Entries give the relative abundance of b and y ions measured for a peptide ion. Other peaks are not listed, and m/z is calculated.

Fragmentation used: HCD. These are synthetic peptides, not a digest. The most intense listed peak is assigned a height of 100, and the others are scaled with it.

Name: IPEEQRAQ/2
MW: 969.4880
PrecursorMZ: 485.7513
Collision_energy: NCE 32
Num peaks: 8
147.076 3 y1
211.144 2 b2
374.215 3 y3
429.209 100 y7^2
502.273 13 y4
631.316 35 y5
760.358 49 y6
857.411 36 y7

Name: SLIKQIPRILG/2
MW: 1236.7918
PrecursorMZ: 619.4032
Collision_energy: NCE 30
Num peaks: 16
189.123 8 y2
201.123 49 b2
314.207 15 b3
442.302 7 b4
462.803 56 y8^2
468.803 9 b8^2
519.345 36 y9^2
525.345 11 b9^2
555.361 74 y5
570.361 22 b5
581.887 13 b10^2
668.445 46 y6
683.445 14 b6
796.504 100 y7
924.599 65 y8
1037.683 15 y9

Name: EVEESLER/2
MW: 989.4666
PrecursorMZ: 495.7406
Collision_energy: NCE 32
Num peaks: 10
175.119 27 y1
229.118 14 b2
252.642 3 y4^2
304.162 32 y2
358.161 2 b3
417.246 22 y3
504.278 82 y4
633.320 66 y5
762.363 100 y6
861.431 3 y7

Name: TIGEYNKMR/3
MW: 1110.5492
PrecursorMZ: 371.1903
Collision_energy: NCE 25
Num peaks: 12
175.119 7 y1
215.139 6 b2
306.159 7 y2
356.184 20 y5^2
420.705 4 y6^2
434.254 7 y3
449.216 100 y7^2
505.758 16 y8^2
548.297 14 y4
711.361 18 y5
840.403 1 y6
897.425 3 y7

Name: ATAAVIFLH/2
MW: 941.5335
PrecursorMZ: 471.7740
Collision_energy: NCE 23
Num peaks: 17
156.077 25 y1
173.092 48 b2
244.129 12 b3
269.161 13 y2
314.694 6 y5^2
315.166 32 b4
350.213 2 y6^2
385.732 10 y7^2
414.235 18 b5
416.229 22 y3
436.255 11 y8^2
527.319 4 b6
529.313 71 y4
628.382 62 y5
699.419 55 y6
770.456 100 y7
871.504 4 y8